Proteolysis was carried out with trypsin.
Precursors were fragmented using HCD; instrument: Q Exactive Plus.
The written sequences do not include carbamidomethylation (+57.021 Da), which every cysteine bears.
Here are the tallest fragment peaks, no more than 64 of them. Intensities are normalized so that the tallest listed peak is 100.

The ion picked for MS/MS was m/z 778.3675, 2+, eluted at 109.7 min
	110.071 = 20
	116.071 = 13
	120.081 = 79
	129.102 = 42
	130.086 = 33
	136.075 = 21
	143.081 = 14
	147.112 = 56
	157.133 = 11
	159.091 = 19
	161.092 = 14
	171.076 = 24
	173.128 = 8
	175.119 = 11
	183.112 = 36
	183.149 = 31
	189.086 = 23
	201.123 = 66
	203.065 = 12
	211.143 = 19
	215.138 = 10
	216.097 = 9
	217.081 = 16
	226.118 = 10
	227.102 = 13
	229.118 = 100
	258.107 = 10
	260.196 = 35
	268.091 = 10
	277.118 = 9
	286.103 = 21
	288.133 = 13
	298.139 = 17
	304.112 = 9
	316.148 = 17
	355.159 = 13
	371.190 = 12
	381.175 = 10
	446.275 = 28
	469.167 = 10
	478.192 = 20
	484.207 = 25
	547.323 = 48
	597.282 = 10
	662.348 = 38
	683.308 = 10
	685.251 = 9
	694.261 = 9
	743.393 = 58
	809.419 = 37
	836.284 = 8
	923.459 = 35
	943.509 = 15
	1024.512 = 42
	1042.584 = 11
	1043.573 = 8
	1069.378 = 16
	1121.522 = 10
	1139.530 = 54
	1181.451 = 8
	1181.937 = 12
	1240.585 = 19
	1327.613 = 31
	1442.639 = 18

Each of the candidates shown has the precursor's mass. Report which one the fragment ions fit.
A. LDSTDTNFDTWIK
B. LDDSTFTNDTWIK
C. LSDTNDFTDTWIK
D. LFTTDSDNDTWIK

Select A (LDSTDTNFDTWIK). b and y ions matched in the spectrum: 14 for A, 9 for B, 10 for C and 6 for D.

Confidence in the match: very strong, 99%
Assigned peaks:
mz,ion
120.081,imm. F
129.102,y1-H2O
130.086,y1-NH3
147.112,y1
159.091,imm. W
161.092,int(ST-CO)
171.076,int(ST-H2O)
189.086,int(ST)
201.123,a2
203.065,int(DS)
216.097,int(TN)
217.081,int(TD)
229.118,b2
260.196,y2
286.103,int(DST-H2O)
288.133,int(TW)
298.139,b3-H2O
304.112,int(DST)
316.148,b3
446.275,y3
478.192,int(DTNF)
547.323,y4
662.348,y5
809.419,y6
923.459,y7
1024.512,y8
1121.522,y9-H2O
1139.530,y9
1240.585,y10
1327.613,y11
1442.639,y12